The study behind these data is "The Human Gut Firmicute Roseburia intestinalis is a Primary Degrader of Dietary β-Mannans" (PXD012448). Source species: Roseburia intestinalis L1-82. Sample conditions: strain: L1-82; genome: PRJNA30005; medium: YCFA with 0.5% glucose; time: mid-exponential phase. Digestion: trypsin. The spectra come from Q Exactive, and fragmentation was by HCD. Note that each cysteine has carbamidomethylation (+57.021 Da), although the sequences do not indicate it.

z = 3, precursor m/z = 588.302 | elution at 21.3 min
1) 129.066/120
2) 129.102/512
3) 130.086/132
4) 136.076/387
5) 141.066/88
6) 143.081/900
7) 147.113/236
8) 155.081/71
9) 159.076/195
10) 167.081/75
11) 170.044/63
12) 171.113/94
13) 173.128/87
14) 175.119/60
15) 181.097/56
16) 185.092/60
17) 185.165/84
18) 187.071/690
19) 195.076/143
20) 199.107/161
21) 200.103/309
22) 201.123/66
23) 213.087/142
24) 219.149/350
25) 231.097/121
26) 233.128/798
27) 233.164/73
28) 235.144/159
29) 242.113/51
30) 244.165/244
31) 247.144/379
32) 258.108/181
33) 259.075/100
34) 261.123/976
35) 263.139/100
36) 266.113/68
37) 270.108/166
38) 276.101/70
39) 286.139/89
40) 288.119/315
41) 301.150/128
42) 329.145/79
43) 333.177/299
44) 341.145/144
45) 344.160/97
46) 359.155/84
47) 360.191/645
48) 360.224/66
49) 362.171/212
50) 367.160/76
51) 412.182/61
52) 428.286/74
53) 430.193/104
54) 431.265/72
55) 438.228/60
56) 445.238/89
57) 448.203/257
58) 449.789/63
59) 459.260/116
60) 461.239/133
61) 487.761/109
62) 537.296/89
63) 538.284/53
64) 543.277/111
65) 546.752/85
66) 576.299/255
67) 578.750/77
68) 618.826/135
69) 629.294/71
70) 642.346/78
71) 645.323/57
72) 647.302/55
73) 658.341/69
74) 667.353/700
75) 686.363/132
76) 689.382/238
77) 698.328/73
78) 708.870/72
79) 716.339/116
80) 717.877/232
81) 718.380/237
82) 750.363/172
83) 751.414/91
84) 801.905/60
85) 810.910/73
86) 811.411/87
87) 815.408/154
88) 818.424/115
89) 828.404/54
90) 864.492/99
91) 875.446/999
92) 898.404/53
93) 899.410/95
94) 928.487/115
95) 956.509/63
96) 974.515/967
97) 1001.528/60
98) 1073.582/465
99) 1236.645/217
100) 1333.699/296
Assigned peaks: 147.113 y1 +K | 333.177 y3 +GE | 448.203 y4 +D | 576.299 y5 +K | 689.382 y6 +I | 818.424 y7 +E | 875.446 y8 +G | 438.228 y8 2+ | 974.515 y9 +V | 487.761 y9 2+ | 1073.582 y10 +V | 537.296 y10 2+ | 1236.645 y11 +Y | 618.826 y11 2+ | 1333.699 y12 +P | 667.353 y12 2+ | 717.877 y13 2+ +T | 810.910 y15 2+ +GE | 143.081 b2 +AA | 200.103 b3 +G | 329.145 b4 +E | 430.193 b5 +T | 658.341 b13 2+ | 129.102 y1-H2O | 130.086 y1-NH3 | 956.509 y9-H2O | 708.870 y13-H2O 2+ | 801.905 y15-H2O 2+ | 412.182 b5-H2O | 301.150 a4 | 129.066 int AG | 159.076 int GE-CO | 171.113 int TP-CO | 181.097 int TP-H2O | 187.071 int GE | 199.107 int TP | 213.087 int ET-H2O | 231.097 int ET | 233.128 int PY-CO | 235.144 int YV-CO | 258.108 int AGE | 261.123 int PY | 263.139 int YV | 270.108 int GET-H2O | 286.139 int VGE | 288.119 int GET | 344.160 int TPY-H2O | 359.155 int AGET | 360.191 int PYV | 362.171 int TPY | 459.260 int PYVV | 461.239 int TPYV | 645.323 int PYVVGE | 136.076 imm(Y) | 718.380 y13 2+ M+1 | 811.411 y15 2+ M+1
Candidates, best first:
#1 AAGETPYVVGEIKDGEK, probability 99%
Mods: none | Elemental formula: C77H123N19O28 | Backbone bonds with an ion: 14 of 16 | Neutral mass: 1761.884 Da | Residues the ladder does not order: G15-E16